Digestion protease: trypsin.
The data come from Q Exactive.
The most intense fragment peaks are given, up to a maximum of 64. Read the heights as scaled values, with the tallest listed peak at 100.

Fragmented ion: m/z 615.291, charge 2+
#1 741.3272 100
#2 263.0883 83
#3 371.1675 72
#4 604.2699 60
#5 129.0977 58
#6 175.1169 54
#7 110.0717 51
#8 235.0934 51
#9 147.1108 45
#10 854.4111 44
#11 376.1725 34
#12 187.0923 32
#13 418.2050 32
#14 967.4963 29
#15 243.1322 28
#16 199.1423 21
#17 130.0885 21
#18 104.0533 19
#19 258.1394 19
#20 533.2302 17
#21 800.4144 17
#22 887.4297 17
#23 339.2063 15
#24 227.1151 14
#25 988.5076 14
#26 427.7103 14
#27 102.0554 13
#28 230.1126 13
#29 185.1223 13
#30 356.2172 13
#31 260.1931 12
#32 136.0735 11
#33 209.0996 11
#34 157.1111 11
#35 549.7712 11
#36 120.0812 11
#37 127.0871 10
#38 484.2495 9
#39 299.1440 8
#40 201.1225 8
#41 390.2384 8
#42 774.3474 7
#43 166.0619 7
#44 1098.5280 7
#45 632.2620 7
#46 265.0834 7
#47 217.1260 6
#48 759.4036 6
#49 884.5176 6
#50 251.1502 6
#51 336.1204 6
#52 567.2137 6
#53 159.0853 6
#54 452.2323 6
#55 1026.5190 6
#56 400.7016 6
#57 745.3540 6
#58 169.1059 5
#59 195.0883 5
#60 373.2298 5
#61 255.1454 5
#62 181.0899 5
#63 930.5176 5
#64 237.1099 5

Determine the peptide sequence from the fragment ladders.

In neutral form, the 2+ precursor at m/z 615.291 has a mass of 1228.567 Da.

y ladder from the C-terminus, baseline water + proton = 19.018:
y1 175.1169: +156.0991 = R
y3 418.2050: +243.0881 = possibly D + Q, or E + N, or G + W
y4 533.2302: +115.0252 = D
y5 604.2699: +71.0397 = A
y6 741.3272: +137.0573 = H
y7 854.4111: +113.0839 = L/I
y8 967.4963: +113.0852 = L/I
y9 1098.5280: +131.0317 = M
From the last y ion to the whole peptide (MH+): 131.05 = M

Stepping through the b ions from the N-terminus, beginning from a proton (1.007):
b2 263.0883: +262.0810 = possibly C(+45.99) + L/I, or D + F, or D + M(+15.99), or M + M
b3 376.1725: +113.0842 = L/I

Result: MMLLHAD[gap 243.0881]R, incomplete where a mass is shown. Leu and Ile weigh the same, so both are written L.

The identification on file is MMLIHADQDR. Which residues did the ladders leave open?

243.0881 Da is QD, whose residues add up to 243.086.
Peptide mass: 1228.569 Da (calculated).

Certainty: 99%
Peak identities: imm. M = 104.0533, imm. H = 110.0717, y1 = 175.1169, a2 = 235.0934, int(IH) = 251.1502, b2 = 263.0883, y6^2+ = 371.1675, b3 = 376.1725, y3 = 418.2050, y7^2+ = 427.7103, y8^2+ = 484.2495, y4 = 533.2302, y9^2+ = 549.7712, y5 = 604.2699, y6 = 741.3272, y7 = 854.4111, y8 = 967.4963, y9 = 1098.5280